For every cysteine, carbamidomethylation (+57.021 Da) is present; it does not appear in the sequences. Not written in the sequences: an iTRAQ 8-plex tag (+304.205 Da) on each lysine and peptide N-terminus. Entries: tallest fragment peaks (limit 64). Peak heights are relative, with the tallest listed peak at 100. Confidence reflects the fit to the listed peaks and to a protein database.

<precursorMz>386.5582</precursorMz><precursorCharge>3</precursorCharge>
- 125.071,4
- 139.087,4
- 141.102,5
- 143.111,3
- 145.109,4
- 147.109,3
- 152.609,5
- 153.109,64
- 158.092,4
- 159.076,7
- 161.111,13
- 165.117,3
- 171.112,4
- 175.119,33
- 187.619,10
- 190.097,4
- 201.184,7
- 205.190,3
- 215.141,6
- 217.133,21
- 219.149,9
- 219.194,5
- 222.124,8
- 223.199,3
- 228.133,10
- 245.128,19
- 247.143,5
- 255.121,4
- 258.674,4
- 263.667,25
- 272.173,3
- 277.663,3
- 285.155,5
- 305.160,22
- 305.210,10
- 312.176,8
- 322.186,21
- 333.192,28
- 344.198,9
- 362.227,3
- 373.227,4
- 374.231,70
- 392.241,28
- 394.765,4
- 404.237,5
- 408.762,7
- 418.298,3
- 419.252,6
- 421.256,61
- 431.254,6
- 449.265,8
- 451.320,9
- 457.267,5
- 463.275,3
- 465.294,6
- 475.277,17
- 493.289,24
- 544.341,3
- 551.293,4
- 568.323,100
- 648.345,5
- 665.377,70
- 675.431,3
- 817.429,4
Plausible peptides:
#1 STPFVFR, probability 99%
PTMs: only the fixed ones | Monoisotopic mass: 1156.6547 Da | Precursor error: -1.7 ppm | Bond coverage: 6 of 6 | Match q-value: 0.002 | Residues whose order the peaks leave open: none
Marked peaks: 158.092 (y1-NH3), 175.119 (y1), 217.133 (int PF-CO), 219.149 (int FV-CO), 245.128 (int PF), 247.143 (int FV), 305.160 (y2-NH3), 305.210 (whole tag), 322.186 (y2), 333.192 (y5^2), 344.198 (int PFV), 392.241 (b1), 421.256 (y3), 465.294 (a2), 475.277 (b2-H2O), 493.289 (b2), 551.293 (y4-NH3), 568.323 (y4), 648.345 (y5-NH3), 665.377 (y5)

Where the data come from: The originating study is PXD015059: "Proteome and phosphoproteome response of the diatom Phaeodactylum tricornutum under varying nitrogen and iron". Source organism: Phaeodactylum tricornutum. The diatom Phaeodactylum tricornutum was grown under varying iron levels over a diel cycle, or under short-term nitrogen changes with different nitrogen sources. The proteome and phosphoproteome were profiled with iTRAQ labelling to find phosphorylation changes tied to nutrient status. Sample details: material: cells. Digested with trypsin. The mass spectrometer was LTQ Orbitrap Velos.